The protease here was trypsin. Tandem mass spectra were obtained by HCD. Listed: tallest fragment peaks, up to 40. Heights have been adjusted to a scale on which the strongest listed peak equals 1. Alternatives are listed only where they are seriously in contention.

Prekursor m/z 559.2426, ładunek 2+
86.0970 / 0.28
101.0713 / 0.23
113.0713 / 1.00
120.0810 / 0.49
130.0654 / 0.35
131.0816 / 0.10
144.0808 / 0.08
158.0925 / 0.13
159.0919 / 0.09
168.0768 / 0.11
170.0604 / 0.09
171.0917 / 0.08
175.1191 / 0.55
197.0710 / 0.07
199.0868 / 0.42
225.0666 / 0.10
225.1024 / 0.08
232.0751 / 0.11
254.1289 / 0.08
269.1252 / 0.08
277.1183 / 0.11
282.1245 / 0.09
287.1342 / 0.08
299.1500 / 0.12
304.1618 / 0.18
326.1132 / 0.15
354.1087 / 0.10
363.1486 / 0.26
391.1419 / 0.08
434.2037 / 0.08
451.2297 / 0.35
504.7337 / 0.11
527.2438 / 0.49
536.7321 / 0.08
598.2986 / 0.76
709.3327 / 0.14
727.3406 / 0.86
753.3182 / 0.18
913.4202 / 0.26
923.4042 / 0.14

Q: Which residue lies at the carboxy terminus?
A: R = arginine.

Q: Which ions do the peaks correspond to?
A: 727.3406 y5; 598.2986 y4; 175.1191 y1; 527.2438 prec-64^2; 120.0810 immonium F; 451.2297 y3; 363.1486 a2; 913.4202 y6; 304.1618 y2; 709.3327 y5-18; 158.0925 y1-17; 277.1183 internal EF; 159.0919 immonium W; 391.1419 b2; 434.2037 y3-17; 287.1342 y2-17

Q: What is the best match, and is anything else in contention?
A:
* [Carbamidomethyl]-M[Oxidation]WEFFER: high

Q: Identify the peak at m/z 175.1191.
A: m/z 175.1191 represents y1, namely the last residue (R), charge 1+.